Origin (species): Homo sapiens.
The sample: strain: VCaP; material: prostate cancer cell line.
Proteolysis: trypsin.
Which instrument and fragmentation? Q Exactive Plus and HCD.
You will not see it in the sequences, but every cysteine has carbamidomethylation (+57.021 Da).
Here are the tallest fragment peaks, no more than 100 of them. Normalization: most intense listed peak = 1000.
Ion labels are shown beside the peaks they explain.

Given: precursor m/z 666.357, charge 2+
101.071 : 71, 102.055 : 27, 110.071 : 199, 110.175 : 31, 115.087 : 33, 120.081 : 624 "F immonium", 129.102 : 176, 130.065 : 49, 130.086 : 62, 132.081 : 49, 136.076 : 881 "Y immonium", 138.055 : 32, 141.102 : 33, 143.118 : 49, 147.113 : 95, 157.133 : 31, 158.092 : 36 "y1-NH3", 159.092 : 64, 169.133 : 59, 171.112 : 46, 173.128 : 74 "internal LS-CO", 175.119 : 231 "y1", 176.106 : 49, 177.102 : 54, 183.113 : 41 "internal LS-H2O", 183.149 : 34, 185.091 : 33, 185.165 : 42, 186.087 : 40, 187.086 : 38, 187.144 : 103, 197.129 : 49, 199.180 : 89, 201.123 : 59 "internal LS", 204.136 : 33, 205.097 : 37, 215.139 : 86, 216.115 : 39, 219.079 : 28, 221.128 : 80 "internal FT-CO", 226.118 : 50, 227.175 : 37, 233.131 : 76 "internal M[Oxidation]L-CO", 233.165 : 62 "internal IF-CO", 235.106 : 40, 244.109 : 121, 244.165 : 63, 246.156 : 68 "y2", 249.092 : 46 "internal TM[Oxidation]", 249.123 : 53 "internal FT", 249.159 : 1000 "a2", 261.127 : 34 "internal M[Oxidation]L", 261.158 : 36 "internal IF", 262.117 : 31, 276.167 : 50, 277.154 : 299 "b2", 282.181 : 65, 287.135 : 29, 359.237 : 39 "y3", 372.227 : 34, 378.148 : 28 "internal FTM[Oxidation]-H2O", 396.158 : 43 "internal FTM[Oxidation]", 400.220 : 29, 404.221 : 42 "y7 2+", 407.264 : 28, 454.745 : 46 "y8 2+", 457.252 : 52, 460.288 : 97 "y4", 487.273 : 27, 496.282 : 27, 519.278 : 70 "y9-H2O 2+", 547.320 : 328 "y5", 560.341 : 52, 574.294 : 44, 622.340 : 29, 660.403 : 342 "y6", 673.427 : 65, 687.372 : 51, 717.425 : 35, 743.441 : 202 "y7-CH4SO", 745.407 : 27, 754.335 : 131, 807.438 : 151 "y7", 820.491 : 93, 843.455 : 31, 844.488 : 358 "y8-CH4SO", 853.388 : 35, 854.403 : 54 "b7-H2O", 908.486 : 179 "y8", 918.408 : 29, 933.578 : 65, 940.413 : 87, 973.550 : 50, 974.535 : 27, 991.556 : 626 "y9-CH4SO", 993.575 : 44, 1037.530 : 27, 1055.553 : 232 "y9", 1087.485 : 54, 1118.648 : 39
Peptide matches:
  YIFTM[Oxidation]LSTLAR | very high
Chemical formula: C61H98N14O17S
Matched intensity: 65%
Bond coverage: 9 of 10
Protein's organism: Homo sapiens
Residues whose order the peaks leave open: Y1-I2
Likely also present: LTGQLFLGGSIVK, charge 2, m/z 666.90; its peaks: 147.113 = y1 | 215.139 = b2 | 400.220 = b4 | 560.341 = y6 | 673.427 = y7 | 820.491 = y8 | 933.578 = y9 | 974.535 = b10 | 1118.648 = y11